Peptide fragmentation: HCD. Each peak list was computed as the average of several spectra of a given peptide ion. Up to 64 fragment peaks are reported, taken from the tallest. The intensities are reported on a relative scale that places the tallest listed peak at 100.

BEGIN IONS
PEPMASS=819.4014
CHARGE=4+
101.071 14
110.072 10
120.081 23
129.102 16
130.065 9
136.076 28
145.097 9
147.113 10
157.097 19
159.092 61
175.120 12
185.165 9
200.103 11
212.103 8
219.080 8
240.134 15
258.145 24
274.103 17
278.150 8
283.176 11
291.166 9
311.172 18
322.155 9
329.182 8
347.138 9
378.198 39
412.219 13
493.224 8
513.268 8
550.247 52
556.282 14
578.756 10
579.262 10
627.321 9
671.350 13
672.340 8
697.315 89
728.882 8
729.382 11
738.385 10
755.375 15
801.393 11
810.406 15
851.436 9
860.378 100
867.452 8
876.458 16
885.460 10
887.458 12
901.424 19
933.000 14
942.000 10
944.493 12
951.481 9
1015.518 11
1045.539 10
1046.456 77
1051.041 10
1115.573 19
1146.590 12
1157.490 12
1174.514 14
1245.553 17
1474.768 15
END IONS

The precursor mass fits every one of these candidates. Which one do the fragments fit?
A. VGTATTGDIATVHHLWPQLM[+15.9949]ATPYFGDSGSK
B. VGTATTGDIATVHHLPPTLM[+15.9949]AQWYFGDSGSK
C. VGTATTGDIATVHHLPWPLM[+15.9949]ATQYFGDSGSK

B, VGTATTGDIATVHHLPPTLM[+15.9949]AQWYFGDSGSK.

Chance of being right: 0.99
Ion assignments: {"147.113": "y_1", "291.166": "y_3", "378.198": "y_4", "493.224": "y_5", "550.247": "y_6", "697.315": "y_7", "860.378": "y_8", "1046.456": "y_9", "1174.514": "y_10", "1245.553": "y_11", "157.097": "b_2", "258.145": "b_3", "329.182": "b_4", "1474.768": "b_15", "885.460": "b_18^2", "942.000": "b_19^2", "1015.518": "b_20^2", "1051.041": "b_21^2", "1157.490": "y_10-NH3", "578.756": "y_10-H2O^2", "240.134": "b_3-H2O", "311.172": "b_4-H2O", "412.219": "b_5-H2O", "513.268": "b_6-H2O", "672.340": "b_14-H2O^2", "728.882": "b_15-H2O^2", "876.458": "b_18-H2O^2", "933.000": "b_19-H2O^2", "129.102": "a_2", "200.103": "int AQ", "219.080": "int M[+15.9949]A", "274.103": "int TGD", "347.138": "int M[+15.9949]AQ", "556.282": "int PPTLM[+15.9949]", "627.321": "int PPTLM[+15.9949]A", "101.071": "imm Q", "110.072": "imm H", "120.081": "imm F", "136.076": "imm Y", "159.092": "imm W", "579.262": "y_10-H2O^2 M+1", "729.382": "b_15-H2O^2 M+1"}